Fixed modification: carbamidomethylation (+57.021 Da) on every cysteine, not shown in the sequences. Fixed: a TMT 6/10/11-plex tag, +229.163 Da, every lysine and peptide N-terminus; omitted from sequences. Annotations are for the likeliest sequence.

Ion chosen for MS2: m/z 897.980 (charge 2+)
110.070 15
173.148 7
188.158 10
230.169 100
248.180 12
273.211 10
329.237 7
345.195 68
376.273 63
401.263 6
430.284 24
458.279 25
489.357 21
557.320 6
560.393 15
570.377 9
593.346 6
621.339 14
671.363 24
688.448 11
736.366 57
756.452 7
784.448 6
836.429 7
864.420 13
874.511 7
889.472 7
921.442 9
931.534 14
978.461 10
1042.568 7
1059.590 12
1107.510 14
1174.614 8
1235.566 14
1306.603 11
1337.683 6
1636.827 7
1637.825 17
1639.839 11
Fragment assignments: [(376.273, "y1"), (489.357, "y2"), (560.393, "y3"), (688.448, "y4"), (874.511, "y6"), (931.534, "y7"), (1059.590, "y8"), (1174.614, "y9"), (1337.683, "y10"), (345.195, "b1"), (458.279, "b2"), (621.339, "b3"), (736.366, "b4"), (864.420, "b5"), (921.442, "b6"), (978.461, "b7"), (1107.510, "b8"), (1235.566, "b9"), (1306.603, "b10"), (1042.568, "y8-17"), (430.284, "a2"), (593.346, "a3"), (836.429, "a5"), (889.472, "prec-17^2"), (230.169, "cleaved tag")]
First choice: DIYDQGGEQAIK
Reliability: firm, 99%
Modified residues: only the fixed ones
Calculated mass: 1793.9565 Da
Precursor neutral mass: 1793.945 Da

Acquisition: Digestion: trypsin. Fragmentation type: HCD.